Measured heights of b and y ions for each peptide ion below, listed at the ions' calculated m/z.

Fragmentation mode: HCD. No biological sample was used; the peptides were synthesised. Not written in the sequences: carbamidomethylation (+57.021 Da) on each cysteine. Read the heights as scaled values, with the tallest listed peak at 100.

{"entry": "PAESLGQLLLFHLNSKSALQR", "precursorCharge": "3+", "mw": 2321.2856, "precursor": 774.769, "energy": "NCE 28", "data": {"913.03": [100, "y16++"],"1013.08": [49, "y18++"],"1077.61": [49, "y19++"],"169.10": [33, "b2"],"298.14": [31, "b3"],"969.57": [25, "y17++"],"1113.12": [22, "y20++"],"820.49": [19, "y14++"],"763.94": [19, "y13++"],"385.17": [17, "b4"],"707.40": [15, "y12++"],"577.33": [13, "y10++"],"884.52": [13, "y15++"],"903.50": [13, "y8"],"1016.58": [10, "y9"],"498.26": [10, "b5"],"653.86": [9, "b12++"],"650.86": [9, "y11++"],"1153.64": [8, "y10"],"574.33": [8, "y5"],"796.42": [7, "b8"],"175.12": [7, "y1"],"683.34": [6, "b7"],"1300.71": [5, "y11"],"555.28": [3, "b6"],"789.46": [3, "y7"],"452.25": [3, "y8++"],"1022.59": [3, "b10"],"508.80": [3, "y9++"],"909.50": [2, "b9"],"487.30": [2, "y4"]}}

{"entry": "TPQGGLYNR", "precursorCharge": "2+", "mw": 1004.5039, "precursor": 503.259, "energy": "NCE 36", "data": {"679.35": [100, "y6"],"807.41": [59, "y7"],"452.23": [20, "y3"],"452.74": [20, "y8++"],"622.33": [17, "y5"],"175.12": [11, "y1"],"199.11": [10, "b2"],"289.16": [9, "y2"],"904.46": [6, "y8"],"565.31": [6, "y4"],"327.17": [1, "b3"],"404.21": [1, "y7++"],"384.19": [1, "b4"]}}

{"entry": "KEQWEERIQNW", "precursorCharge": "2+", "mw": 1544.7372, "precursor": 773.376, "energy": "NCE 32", "data": {"1160.55": [100, "y8"],"1288.61": [81, "y9"],"1417.65": [80, "y10"],"974.47": [79, "y7"],"845.43": [55, "y6"],"671.33": [33, "b10++"],"716.38": [27, "y5"],"614.31": [26, "b9++"],"386.20": [21, "b3"],"319.14": [20, "y2"],"258.14": [20, "b2"],"1227.61": [19, "b9"],"205.10": [17, "y1"],"986.47": [16, "b7"],"1099.55": [14, "b8"],"351.17": [10, "b5++"],"493.74": [10, "b7++"],"701.33": [9, "b5"],"572.28": [7, "b4"],"1341.65": [6, "b10"],"447.20": [5, "y3"],"830.37": [5, "b6"],"550.28": [4, "b8++"],"560.28": [1, "y4"]}}

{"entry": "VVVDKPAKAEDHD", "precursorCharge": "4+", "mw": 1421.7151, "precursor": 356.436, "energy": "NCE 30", "data": {"882.40": [100, "y8"],"441.70": [99, "y8++"],"563.26": [54, "y10++"],"586.21": [52, "y5"],"505.75": [52, "y9++"],"271.10": [36, "y2"],"714.31": [29, "y6"],"199.14": [28, "b2"],"785.34": [27, "y7"],"612.80": [26, "y11++"],"386.13": [23, "y3"],"408.87": [16, "y11+++"],"134.04": [16, "y1"],"515.17": [14, "y4"],"393.17": [7, "y7++"]}}

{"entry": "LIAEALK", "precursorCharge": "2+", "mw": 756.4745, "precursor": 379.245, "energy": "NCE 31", "data": {"531.31": [100, "y5"],"644.40": [30, "y6"],"147.11": [29, "y1"],"331.23": [21, "y3"],"260.20": [20, "y2"],"227.18": [13, "b2"],"460.28": [9, "y4"],"498.29": [2, "b5"],"298.21": [2, "b3"],"322.70": [1, "y6++"]}}

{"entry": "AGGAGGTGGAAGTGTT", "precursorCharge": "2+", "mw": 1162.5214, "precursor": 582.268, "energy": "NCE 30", "data": {"186.09": [100, "b3"],"120.07": [95, "y1"],"257.12": [73, "b4"],"221.11": [56, "y2"],"436.20": [45, "y5"],"314.15": [39, "b5"],"472.22": [38, "b7"],"657.30": [31, "b10"],"371.17": [25, "b6"],"728.33": [23, "b11"],"129.07": [20, "b2"],"507.24": [19, "y6"],"943.42": [19, "b14"],"785.35": [17, "b12"],"907.41": [16, "y12"],"529.24": [15, "b8"],"850.39": [13, "y11"],"886.40": [12, "b13"],"692.32": [11, "y9"],"379.18": [11, "y4"],"278.13": [10, "y3"],"1044.47": [8, "b15"],"586.26": [7, "b9"],"578.28": [3, "y7"],"635.30": [3, "y8"],"793.37": [3, "y10"]}}

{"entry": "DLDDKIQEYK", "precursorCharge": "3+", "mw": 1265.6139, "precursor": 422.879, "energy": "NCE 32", "data": {"310.18": [100, "y2"],"147.11": [96, "y1"],"680.36": [83, "y5"],"519.76": [64, "y8++"],"462.25": [50, "y7++"],"567.28": [48, "y4"],"404.73": [39, "y6++"],"229.12": [25, "b2"],"439.22": [23, "y3"],"808.46": [16, "y6"],"576.30": [6, "y9++"],"923.48": [4, "y7"],"1038.51": [2, "y8"]}}

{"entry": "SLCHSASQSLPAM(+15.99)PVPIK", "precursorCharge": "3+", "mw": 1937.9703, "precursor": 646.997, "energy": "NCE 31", "data": {"868.50": [100, "y8"],"434.75": [50, "y8++"],"357.25": [27, "y3"],"147.11": [25, "y1"],"958.40": [25, "b9"],"553.37": [22, "y5"],"743.31": [16, "b7"],"871.37": [13, "b8"],"771.44": [13, "y7"],"479.71": [12, "b9++"],"656.28": [10, "b6"],"201.12": [7, "b2"],"1071.49": [6, "b10"],"700.41": [6, "y6"],"436.19": [5, "b8++"],"260.20": [4, "y2"]}}

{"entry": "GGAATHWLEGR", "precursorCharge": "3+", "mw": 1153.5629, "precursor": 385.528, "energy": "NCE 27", "data": {"485.25": [100, "y8++"],"660.35": [96, "y5"],"399.21": [87, "y6++"],"449.73": [54, "y7++"],"520.77": [45, "y9++"],"474.27": [45, "y4"],"115.05": [26, "b2"],"232.14": [26, "y2"],"361.18": [25, "y3"],"186.09": [16, "b3"],"797.41": [15, "y6"],"175.12": [5, "y1"],"549.28": [5, "y10++"],"898.45": [4, "y7"],"257.12": [2, "b4"],"330.68": [1, "y5++"],"495.23": [1, "b6"],"969.49": [1, "y8"],"681.31": [1, "b7"],"490.73": [1, "b10++"]}}